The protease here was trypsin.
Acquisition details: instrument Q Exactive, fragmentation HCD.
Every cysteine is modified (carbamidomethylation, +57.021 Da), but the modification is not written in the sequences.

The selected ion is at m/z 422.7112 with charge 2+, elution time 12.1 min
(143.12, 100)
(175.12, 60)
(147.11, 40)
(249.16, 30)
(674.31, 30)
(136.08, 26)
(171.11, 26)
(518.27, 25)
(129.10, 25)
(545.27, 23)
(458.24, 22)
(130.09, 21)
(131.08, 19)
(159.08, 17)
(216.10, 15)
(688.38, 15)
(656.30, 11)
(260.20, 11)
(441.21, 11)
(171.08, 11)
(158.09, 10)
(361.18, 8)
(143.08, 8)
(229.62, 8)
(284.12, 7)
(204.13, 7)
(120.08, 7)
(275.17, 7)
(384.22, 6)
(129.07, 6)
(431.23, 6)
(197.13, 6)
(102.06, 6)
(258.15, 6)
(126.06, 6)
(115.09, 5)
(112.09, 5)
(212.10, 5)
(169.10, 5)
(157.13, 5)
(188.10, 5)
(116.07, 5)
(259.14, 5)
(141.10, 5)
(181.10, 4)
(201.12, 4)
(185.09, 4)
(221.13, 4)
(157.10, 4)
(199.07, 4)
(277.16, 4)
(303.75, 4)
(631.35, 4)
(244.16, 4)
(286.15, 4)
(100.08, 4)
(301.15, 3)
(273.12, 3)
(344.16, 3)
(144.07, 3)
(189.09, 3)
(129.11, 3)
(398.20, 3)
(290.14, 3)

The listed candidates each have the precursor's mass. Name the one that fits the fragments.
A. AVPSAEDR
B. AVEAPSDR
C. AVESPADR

Answer: C

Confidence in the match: near certain
Assignments: 175.12 is y1 +R | 290.14 is y2 +D | 361.18 is y3 +A | 458.24 is y4 +P | 229.62 is y4++ | 545.27 is y5 +S | 674.31 is y6 +E | 171.11 is b2 +AV | 158.09 is y1-NH3 | 273.12 is y2-NH3 | 344.16 is y3-NH3 | 441.21 is y4-NH3 | 656.30 is y6-H2O | 143.12 is a2 | 141.10 is int PA-CO | 157.10 is int SP-CO | 169.10 is int PA | 185.09 is int SP | 284.12 is int PAD | 102.06 is imm(E) | 112.09 is imm(R-NH3) | 129.11 is imm(R)